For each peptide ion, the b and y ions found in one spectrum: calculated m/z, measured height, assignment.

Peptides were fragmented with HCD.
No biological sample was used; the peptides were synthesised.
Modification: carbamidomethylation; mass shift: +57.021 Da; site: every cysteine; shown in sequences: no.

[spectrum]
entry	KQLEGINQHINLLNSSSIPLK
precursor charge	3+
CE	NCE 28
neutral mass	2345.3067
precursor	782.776
357.250 ... 100 [y3],
1045.584 ... 42 [y19(2+)],
1185.684 ... 38 [y11],
524.780 ... 37 [b9(2+)],
638.344 ... 29 [b11(2+)],
694.886 ... 27 [b12(2+)],
958.557 ... 22 [y9],
845.473 ... 21 [y8],
147.113 ... 20 [y1],
581.322 ... 20 [b10(2+)],
911.495 ... 18 [b8],
924.521 ... 18 [y17(2+)],
751.428 ... 17 [b13(2+)],
989.042 ... 16 [y18(2+)],
995.539 ... 16 [b18(2+)],
1298.768 ... 13 [y12],
1109.613 ... 12 [y20(2+)],
938.997 ... 11 [b17(2+)],
1071.641 ... 11 [y10],
718.417 ... 8 [y13(2+)],
839.468 ... 8 [y15(2+)],
1100.608 ... 8 [b20(2+)],
731.430 ... 7 [y7],
1048.553 ... 7 [b9],
470.334 ... 5 [y4],
669.393 ... 5 [b6],
808.449 ... 5 [b14(2+)],
851.965 ... 5 [b15(2+)],
896.010 ... 5 [y16(2+)],
257.161 ... 4 [b2],
260.197 ... 4 [y2],
370.245 ... 4 [b3],
895.481 ... 4 [b16(2+)],
1161.637 ... 4 [b10],
499.287 ... 3 [b4],
644.398 ... 3 [y6],
1435.827 ... 3 [y13],
556.309 ... 2 [b5],
557.366 ... 2 [y5]

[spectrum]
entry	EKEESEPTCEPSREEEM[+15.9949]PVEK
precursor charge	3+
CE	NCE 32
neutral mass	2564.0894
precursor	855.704
917.403 ... 100 [y15(2+)],
258.145 ... 55 [b2],
472.277 ... 51 [y4],
1025.441 ... 42 [y17(2+)],
276.155 ... 37 [y2],
1154.483 ... 34 [y19(2+)],
387.187 ... 32 [b3],
1089.962 ... 32 [y18(2+)],
147.113 ... 17 [y1],
981.925 ... 16 [y16(2+)],
673.816 ... 14 [y11(2+)],
1145.478 ... 14 [b19(2+)],
732.305 ... 12 [b6],
973.900 ... 11 [b16(2+)],
1047.417 ... 11 [b17(2+)],
909.378 ... 9 [b15(2+)],
415.182 ... 8 [b7(2+)],
619.312 ... 8 [y5],
818.353 ... 8 [y13(2+)],
877.397 ... 8 [y7],
1346.626 ... 8 [y11],
516.230 ... 7 [b4],
603.262 ... 7 [b5],
1006.440 ... 7 [y8],
748.355 ... 5 [y6],
738.338 ... 4 [y12(2+)],
844.857 ... 4 [b14(2+)],
868.877 ... 4 [y14(2+)],
780.336 ... 3 [b13(2+)],
1559.664 ... 3 [b13]

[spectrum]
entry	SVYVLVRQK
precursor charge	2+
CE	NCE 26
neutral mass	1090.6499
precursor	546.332
453.282 ... 100 [y7(2+)],
643.425 ... 61 [y5],
905.557 ... 59 [y7],
350.171 ... 40 [b3],
742.493 ... 40 [y6],
530.341 ... 32 [y4],
187.108 ... 26 [b2],
449.239 ... 17 [b4],
431.272 ... 13 [y3],
371.750 ... 7 [y6(2+)],
502.816 ... 7 [y8(2+)],
562.324 ... 6 [b5],
817.493 ... 6 [b7],
147.113 ... 4 [y1],
945.552 ... 4 [b8],
275.171 ... 3 [y2],
322.216 ... 3 [y5(2+)]

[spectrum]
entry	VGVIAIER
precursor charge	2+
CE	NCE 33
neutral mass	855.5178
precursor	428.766
488.283 ... 100 [y4],
601.367 ... 100 [y5],
757.457 ... 94 [y7],
175.119 ... 31 [y1],
256.166 ... 23 [b3],
157.097 ... 22 [b2],
417.246 ... 22 [y3],
700.435 ... 21 [y6],
304.162 ... 6 [y2]

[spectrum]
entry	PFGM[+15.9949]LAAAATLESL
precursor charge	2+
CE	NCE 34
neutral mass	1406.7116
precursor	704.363
219.134 ... 100 [y2],
775.381 ... 71 [b8],
704.344 ... 66 [b7],
132.102 ... 59 [y1],
633.307 ... 54 [b6],
449.185 ... 46 [b4],
846.418 ... 46 [b9],
562.269 ... 35 [b5],
947.466 ... 30 [b10],
302.150 ... 13 [b3],
245.128 ... 9 [b2],
348.177 ... 9 [y3],
461.261 ... 4 [y4]

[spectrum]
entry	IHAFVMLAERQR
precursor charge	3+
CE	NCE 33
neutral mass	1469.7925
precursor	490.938
610.832 ... 100 [y10(2+)],
575.313 ... 31 [y9(2+)],
251.150 ... 18 [b2],
679.362 ... 8 [y11(2+)],
501.779 ... 6 [y8(2+)],
175.119 ... 3 [y1],
322.187 ... 3 [b3],
230.143 ... 2 [y3(2+)],
452.245 ... 2 [y7(2+)],
459.279 ... 2 [y3],
303.178 ... 1 [y2],
659.358 ... 1 [y5],
903.483 ... 1 [y7]

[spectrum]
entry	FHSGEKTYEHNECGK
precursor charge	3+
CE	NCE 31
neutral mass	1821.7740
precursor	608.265
769.831 ... 100 [y13(2+)],
285.135 ... 77 [b2],
726.315 ... 19 [y12(2+)],
744.309 ... 19 [y6],
607.250 ... 13 [y5],
364.165 ... 12 [y3],
372.658 ... 10 [y6(2+)],
372.167 ... 9 [b3],
204.134 ... 8 [y2],
838.842 ... 8 [b14(2+)],
873.352 ... 8 [y7],
1036.415 ... 8 [y8],
1137.463 ... 8 [y9],
147.113 ... 5 [y1],
569.235 ... 5 [y9(2+)],
633.283 ... 5 [y10(2+)],
838.360 ... 5 [y14(2+)],
493.208 ... 3 [y4],
518.711 ... 3 [y8(2+)],
730.315 ... 3 [b12(2+)],
787.373 ... 3 [b7],
437.180 ... 2 [y7(2+)],
558.231 ... 2 [b5],
665.794 ... 2 [b11(2+)],
686.326 ... 2 [b6],
697.804 ... 2 [y11(2+)],
1079.479 ... 2 [b9]

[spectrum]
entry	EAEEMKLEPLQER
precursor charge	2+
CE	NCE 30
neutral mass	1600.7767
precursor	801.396
642.357 ... 100 [y5],
884.484 ... 99 [y7],
771.400 ... 66 [y6],
1012.579 ... 53 [y8],
1143.619 ... 31 [y9],
459.172 ... 28 [b4],
330.130 ... 21 [b3],
831.392 ... 19 [b7],
175.119 ... 18 [y1],
960.434 ... 18 [b8],
736.874 ... 14 [y12(2+)],
701.356 ... 13 [y11(2+)],
572.313 ... 12 [y9(2+)],
201.087 ... 11 [b2],
636.834 ... 11 [y10(2+)],
506.793 ... 10 [y8(2+)],
590.213 ... 10 [b5],
1272.662 ... 10 [y10],
304.162 ... 6 [y2],
432.220 ... 6 [y3],
718.308 ... 5 [b6],
1401.704 ... 4 [y11],
545.304 ... 3 [y4],
1170.571 ... 3 [b10],
1427.672 ... 3 [b12]

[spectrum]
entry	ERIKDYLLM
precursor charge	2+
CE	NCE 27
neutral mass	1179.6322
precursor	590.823
516.298 ... 100 [b8(2+)],
918.504 ... 94 [b7],
263.142 ... 62 [y2],
459.756 ... 52 [b7(2+)],
642.357 ... 27 [b5],
805.420 ... 18 [b6],
150.058 ... 16 [y1],
527.330 ... 16 [b4],
1031.588 ... 14 [b8],
526.302 ... 12 [y8(2+)],
399.235 ... 5 [b3],
539.290 ... 5 [y4],
286.151 ... 4 [b2],
403.214 ... 4 [b6(2+)],
376.226 ... 2 [y3],
782.412 ... 2 [y6]

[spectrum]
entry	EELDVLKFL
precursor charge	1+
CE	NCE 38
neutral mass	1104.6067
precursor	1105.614
259.092 ... 100 [b2],
487.203 ... 70 [b4],
407.265 ... 25 [y3],
372.177 ... 23 [b3],
279.170 ... 16 [y2],
586.272 ... 15 [b5],
974.519 ... 4 [b8]

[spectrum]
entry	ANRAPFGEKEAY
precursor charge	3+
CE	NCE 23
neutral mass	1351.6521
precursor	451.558
586.296 ... 100 [b11(2+)],
696.320 ... 91 [y6],
255.643 ... 76 [b5(2+)],
329.177 ... 63 [b6(2+)],
413.226 ... 55 [b4],
182.081 ... 46 [y1],
641.315 ... 34 [y11(2+)],
843.388 ... 23 [y7],
470.724 ... 22 [y8(2+)],
550.778 ... 21 [b10(2+)],
584.293 ... 19 [y10(2+)],
510.256 ... 13 [y4],
639.298 ... 12 [y5],
657.347 ... 12 [b6],
207.116 ... 10 [b4(2+)],
342.188 ... 10 [b3],
357.688 ... 10 [b7(2+)],
348.664 ... 9 [y6(2+)],
253.118 ... 6 [y2],
422.209 ... 4 [b8(2+)],
714.368 ... 4 [b7],
186.087 ... 3 [b2],
486.257 ... 3 [b9(2+)],
940.441 ... 3 [y8],
171.598 ... 2 [b3(2+)],
506.243 ... 2 [y9(2+)]

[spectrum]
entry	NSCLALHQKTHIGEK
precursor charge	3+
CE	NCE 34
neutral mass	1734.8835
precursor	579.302
631.354 ... 100 [y11(2+)],
687.896 ... 100 [y12(2+)],
147.113 ... 79 [y1],
539.294 ... 71 [y9(2+)],
767.912 ... 71 [y13(2+)],
333.177 ... 57 [y3],
595.836 ... 43 [y10(2+)],
202.082 ... 36 [b2],
812.462 ... 36 [y7],
940.521 ... 36 [y8],
446.261 ... 29 [y4],
583.320 ... 29 [y5],
684.367 ... 29 [y6],
362.113 ... 21 [b3],
276.155 ... 14 [y2],
1077.580 ... 14 [y9]

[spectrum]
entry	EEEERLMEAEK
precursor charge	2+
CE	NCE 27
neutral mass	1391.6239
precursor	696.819
1246.526 ... 100 [b10],
147.113 ... 79 [y1],
1046.446 ... 74 [b8],
347.193 ... 67 [y3],
1117.483 ... 58 [b9],
567.777 ... 36 [y9(2+)],
632.298 ... 36 [y10(2+)],
276.155 ... 35 [y2],
503.255 ... 28 [y8(2+)],
917.403 ... 23 [b7],
476.235 ... 21 [y4],
259.092 ... 15 [b2],
523.727 ... 12 [b8(2+)],
607.276 ... 12 [y5],
673.279 ... 11 [b5],
1134.546 ... 11 [y9],
876.461 ... 10 [y7],
786.363 ... 9 [b6],
720.360 ... 8 [y6],
559.245 ... 7 [b9(2+)],
438.734 ... 6 [y7(2+)],
1005.503 ... 6 [y8]